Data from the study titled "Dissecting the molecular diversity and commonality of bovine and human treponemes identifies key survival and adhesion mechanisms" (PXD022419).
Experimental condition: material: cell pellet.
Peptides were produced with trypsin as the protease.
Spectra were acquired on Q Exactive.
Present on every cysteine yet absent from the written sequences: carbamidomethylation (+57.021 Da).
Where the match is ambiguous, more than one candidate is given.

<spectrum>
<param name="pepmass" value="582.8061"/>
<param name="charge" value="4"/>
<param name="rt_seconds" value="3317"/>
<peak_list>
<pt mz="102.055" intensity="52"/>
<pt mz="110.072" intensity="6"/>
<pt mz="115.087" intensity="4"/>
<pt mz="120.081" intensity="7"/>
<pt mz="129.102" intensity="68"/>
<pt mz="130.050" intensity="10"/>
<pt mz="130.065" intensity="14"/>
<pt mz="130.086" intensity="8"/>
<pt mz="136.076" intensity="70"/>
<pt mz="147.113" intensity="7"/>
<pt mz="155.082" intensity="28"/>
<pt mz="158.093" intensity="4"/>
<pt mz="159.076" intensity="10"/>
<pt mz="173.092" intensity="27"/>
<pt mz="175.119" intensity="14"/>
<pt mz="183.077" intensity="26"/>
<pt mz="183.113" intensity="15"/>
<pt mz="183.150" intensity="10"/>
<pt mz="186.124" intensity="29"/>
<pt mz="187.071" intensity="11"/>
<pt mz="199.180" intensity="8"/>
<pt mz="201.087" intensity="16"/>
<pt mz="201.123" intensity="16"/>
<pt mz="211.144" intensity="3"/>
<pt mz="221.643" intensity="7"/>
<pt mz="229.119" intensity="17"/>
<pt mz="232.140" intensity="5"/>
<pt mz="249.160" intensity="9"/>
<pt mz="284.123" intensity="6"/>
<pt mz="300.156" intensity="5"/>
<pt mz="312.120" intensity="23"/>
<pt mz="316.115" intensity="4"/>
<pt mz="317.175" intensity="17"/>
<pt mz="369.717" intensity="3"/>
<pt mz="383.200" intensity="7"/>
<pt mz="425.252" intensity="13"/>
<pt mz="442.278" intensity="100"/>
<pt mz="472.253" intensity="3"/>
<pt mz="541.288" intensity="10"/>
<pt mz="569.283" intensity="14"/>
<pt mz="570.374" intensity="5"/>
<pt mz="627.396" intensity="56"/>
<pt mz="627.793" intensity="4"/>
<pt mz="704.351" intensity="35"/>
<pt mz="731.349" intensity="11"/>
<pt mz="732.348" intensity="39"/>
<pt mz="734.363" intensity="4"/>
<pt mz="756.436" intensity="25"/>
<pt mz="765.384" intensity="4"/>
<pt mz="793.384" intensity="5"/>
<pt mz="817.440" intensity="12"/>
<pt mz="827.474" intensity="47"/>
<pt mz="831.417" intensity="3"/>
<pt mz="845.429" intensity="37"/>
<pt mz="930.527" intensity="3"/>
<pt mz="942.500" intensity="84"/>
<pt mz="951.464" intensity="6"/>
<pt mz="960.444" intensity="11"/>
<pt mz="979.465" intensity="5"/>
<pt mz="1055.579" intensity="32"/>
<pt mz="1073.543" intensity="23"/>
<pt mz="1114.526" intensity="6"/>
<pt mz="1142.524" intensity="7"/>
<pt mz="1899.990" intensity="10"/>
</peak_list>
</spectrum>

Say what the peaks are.
442.278 y4, 942.500 y9, 136.076 imm(Y), 627.396 y6, 102.055 a1, 827.474 y8, 732.348 internal PREWY, 845.429 internal PREWYI, 1055.579 y10, 186.124 internal GK, 173.092 a2, 183.077 b2-H2O, 756.436 y7, 312.120 b3-H2O, 229.119 internal EV, 201.123 internal EV-CO, 201.087 b2, 569.283 internal PREW, 175.119 y1, 425.252 y4-NH3, 187.071 internal DA, 183.150 internal PL-CO, 159.076 internal DA-CO, 1142.524 b9-H2O, 221.643 y4^2+, 793.384 b7-H2O, 979.465 b8-H2O, 570.374 y5, 300.156 internal AEV, 232.140 y2, 316.115 internal DAE, 158.093 y1-NH3, 369.717 y7-H2O^2+, 211.144 internal PL

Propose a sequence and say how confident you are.
EAEVPREWYIIDAEGKPLGR
Certainty: secure, 99%
Also possible: none found

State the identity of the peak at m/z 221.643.
The ion at m/z 221.643 is y4^2+, corresponding to the last 4 residues (PLGR), charge 2+.

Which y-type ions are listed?
y1, y2, y4, y5, y6, y7, y8, y9 and y10.

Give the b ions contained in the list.
b2.